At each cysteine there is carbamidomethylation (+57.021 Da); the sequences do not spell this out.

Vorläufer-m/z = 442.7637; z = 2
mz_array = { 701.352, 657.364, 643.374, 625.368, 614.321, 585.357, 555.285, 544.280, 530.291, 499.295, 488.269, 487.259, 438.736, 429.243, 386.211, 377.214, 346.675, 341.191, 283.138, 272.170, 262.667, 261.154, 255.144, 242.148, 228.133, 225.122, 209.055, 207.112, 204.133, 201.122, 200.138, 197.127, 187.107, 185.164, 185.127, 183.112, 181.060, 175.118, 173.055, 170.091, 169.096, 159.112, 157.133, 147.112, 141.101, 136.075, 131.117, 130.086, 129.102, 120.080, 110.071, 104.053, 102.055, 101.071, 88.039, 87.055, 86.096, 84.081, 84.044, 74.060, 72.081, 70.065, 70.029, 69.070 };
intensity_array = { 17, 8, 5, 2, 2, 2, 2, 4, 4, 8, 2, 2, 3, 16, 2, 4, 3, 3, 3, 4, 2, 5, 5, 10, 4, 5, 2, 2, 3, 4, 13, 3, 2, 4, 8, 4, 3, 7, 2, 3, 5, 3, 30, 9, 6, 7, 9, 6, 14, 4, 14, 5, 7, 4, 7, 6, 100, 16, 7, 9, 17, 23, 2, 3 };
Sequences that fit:
1. IQLTPANK (0.98)
Modified residues: none; Formula: C39H69N11O12; Precursor mass error: +0.1 ppm; Explained intensity: 50%; Cleavages seen: 5 of 7; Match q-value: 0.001; Organism: Sparus aurata
Matched peaks: 147.11: y1, 261.15: y2, 429.24: y4, 530.29: y5, 643.37: y6, 242.15: b2, 129.10: y1-H2O, 130.09: y1-NH3, 625.37: y6-H2O, 377.21: y7-H2O++, 225.12: b2-NH3, 283.14: internal PAN, 70.07: imm(P), 74.06: imm(T), 84.04: imm(Q-NH3), 84.08: imm(K-NH3), 86.10: imm(L/I), 87.06: imm(N), 101.07: imm(Q)

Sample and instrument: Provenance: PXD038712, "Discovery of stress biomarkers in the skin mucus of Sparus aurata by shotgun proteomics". The sample derives from Sparus aurata. The sample: material: skin mucus; treatment: repeated net-handling. For digestion, trypsin was used. Acquisition instrument: Q Exactive.